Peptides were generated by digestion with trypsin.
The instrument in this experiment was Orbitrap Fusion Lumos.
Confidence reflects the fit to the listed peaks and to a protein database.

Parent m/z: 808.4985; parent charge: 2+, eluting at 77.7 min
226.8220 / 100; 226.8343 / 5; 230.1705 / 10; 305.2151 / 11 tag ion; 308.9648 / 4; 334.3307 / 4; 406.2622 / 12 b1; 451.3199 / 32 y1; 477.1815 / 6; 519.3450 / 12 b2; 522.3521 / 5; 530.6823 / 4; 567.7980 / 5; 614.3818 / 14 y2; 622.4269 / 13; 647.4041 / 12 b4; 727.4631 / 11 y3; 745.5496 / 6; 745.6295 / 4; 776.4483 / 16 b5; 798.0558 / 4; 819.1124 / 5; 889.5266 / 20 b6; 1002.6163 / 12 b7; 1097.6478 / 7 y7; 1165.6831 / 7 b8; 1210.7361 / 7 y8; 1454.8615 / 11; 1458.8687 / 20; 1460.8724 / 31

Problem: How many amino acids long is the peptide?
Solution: Its length is 9 residues.

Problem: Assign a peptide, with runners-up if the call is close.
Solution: (tmtpro)-TLGAELLYK(tmtpro) (0.99)